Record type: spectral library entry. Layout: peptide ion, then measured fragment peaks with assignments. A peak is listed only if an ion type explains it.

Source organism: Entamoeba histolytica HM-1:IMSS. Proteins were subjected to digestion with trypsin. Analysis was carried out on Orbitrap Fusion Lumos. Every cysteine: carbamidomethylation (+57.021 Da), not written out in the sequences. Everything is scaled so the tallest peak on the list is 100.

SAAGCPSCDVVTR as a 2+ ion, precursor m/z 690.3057
933.445 = 100 (y8);
467.227 = 16 (y8++);
159.076 = 16 (b2);
1150.497 = 15 (y10);
230.114 = 9 (b3);
836.392 = 9 (y7);
1093.475 = 8 (y9);
474.303 = 8 (y4);
287.135 = 7 (b4);
289.096 = 6 (int AGC);
547.241 = 5 (y9++);
749.360 = 5 (y6);
1221.536 = 5 (y11);
185.092 = 4 (int PS);
175.119 = 4 (y1);
269.125 = 4 (b4-H2O);
589.330 = 4 (y5);
276.167 = 3 (y2);
375.235 = 3 (y3);
447.166 = 3 (b5);
218.060 = 3 (int GC);
915.437 = 3 (y8-H2O);
460.149 = 2 (int PSCD);
259.140 = 2 (y2-NH3);
559.217 = 2 (int PSCDV);
538.237 = 2 (y9-H2O++);
190.065 = 2 (int GC-CO);
429.155 = 2 (b5-H2O);
212.103 = 2 (b3-H2O);
419.172 = 1 (a5);
157.098 = 1 (int PS-CO)
Match probability: 99%

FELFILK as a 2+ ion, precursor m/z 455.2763
120.081 = 100 (Imm-F);
249.123 = 34 (a2);
633.433 = 19 (y5);
261.160 = 18 (int LF);
260.197 = 17 (y2);
277.118 = 15 (b2);
762.474 = 11 (y6);
390.202 = 11 (b3);
147.113 = 11 (y1);
520.349 = 9 (y4);
374.244 = 9 (int LFI);
373.281 = 7 (y3);
129.102 = 6 (y1-H2O);
233.165 = 6 (int LF-CO);
130.086 = 5 (y1-NH3);
102.055 = 4 (Imm-E);
243.134 = 4 (int EL);
503.286 = 3 (int ELFI);
744.464 = 3 (y6-H2O);
372.192 = 3 (b3-H2O);
242.186 = 2 (y2-H2O);
487.328 = 1 (int LFIL);
537.271 = 1 (b4);
199.180 = 1 (int IL-CO);
227.175 = 1 (int IL)
Match probability: 99%

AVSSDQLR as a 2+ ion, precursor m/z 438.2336
705.351 = 100 (y6);
143.118 = 93 (a2);
171.113 = 23 (b2);
175.119 = 16 (y1);
618.319 = 14 (y5);
416.262 = 13 (y3);
531.288 = 7 (y4);
169.097 = 6 (int VS-H2O);
687.342 = 5 (y6-H2O);
258.145 = 4 (b3);
158.092 = 3 (y1-NH3);
418.156 = 3 (int SSDQ);
187.108 = 3 (int VS);
804.422 = 2 (y7);
244.093 = 2 (int DQ)
Match probability: 99%

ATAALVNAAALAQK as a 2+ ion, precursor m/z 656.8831
226.119 = 100 (b3-H2O);
786.447 = 93 (y8);
885.515 = 91 (y9);
315.167 = 72 (b4);
147.113 = 69 (y1);
155.081 = 45 (b2-H2O);
244.129 = 44 (b3);
998.600 = 36 (y10);
346.208 = 34 (y3);
173.092 = 28 (b2);
601.368 = 27 (y6);
256.166 = 25 (int AAL);
530.332 = 24 (y5);
672.404 = 23 (y7);
459.293 = 23 (y4);
145.097 = 21 (a2);
428.251 = 20 (b5);
275.172 = 19 (y2);
287.171 = 19 (a4);
1069.637 = 18 (y11)
Match probability: 99%

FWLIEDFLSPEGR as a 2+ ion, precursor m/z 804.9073
334.155 = 100 (b2);
1049.488 = 64 (y9);
1162.573 = 57 (y10);
1275.657 = 51 (y11);
306.160 = 46 (a2);
920.446 = 35 (y8);
545.268 = 32 (y5);
447.239 = 26 (b3);
458.236 = 23 (y4);
658.351 = 19 (y6);
232.140 = 14 (y2);
199.181 = 8 (int LI-CO);
159.091 = 8 (Imm-W);
441.207 = 6 (y4-NH3);
1031.482 = 6 (y9-H2O);
272.175 = 6 (int WL-CO);
300.171 = 5 (int WL);
227.176 = 4 (int LI);
175.119 = 4 (y1);
356.218 = 3 (int LIE);
528.242 = 2 (y5-NH3);
376.187 = 2 (int DFL);
505.230 = 2 (int IEDF);
1462.730 = 2 (y12 M+1);
903.424 = 2 (y8-NH3);
358.160 = 2 (int IED);
1064.550 = 2 (b8);
227.102 = 2 (int PE);
560.323 = 2 (b4);
1461.737 = 2 (y12);
471.245 = 2 (int LIED);
902.440 = 1 (y8-H2O);
158.093 = 1 (y1-NH3);
243.134 = 1 (int IE);
185.091 = 1 (int SP);
527.258 = 1 (y5-H2O)
Match probability: 99%